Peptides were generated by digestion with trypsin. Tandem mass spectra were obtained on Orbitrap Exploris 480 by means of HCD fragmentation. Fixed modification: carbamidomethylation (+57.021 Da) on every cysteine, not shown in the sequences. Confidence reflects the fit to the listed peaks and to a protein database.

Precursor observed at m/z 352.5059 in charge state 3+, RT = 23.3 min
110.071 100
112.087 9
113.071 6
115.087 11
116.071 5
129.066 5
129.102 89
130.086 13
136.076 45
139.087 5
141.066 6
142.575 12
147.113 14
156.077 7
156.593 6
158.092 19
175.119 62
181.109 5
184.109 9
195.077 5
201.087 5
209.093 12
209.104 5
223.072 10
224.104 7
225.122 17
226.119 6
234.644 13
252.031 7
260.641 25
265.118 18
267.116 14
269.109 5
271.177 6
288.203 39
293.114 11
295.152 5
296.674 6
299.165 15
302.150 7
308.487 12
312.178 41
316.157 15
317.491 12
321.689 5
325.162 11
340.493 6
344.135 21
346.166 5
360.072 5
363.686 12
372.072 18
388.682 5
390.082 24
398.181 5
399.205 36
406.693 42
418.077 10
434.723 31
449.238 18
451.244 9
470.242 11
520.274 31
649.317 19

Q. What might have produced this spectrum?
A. DKYEAHHR
Certainty: 0.98
Could also be: -

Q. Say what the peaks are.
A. immonium H (110.071) | y1 (175.119) | immonium Y (136.076) | y6++ (406.693) | y2 (312.178) | y4 (520.274) | y4++ (260.641) | y5 (649.317) | y1-NH3 (158.092) | int(YE-CO) (265.118) | y3 (449.238) | y3++ (225.122) | y5-H2O++ (316.157) | int(YE) (293.114) | y5++ (325.162) | immonium R-NH3 (112.087) | b2-H2O (226.119) | y2++ (156.593) | int(AH) (209.104) | int(EA) (201.087) | int(AH-CO) (181.109) | y6-NH3++ (398.181) | y2-NH3 (295.152)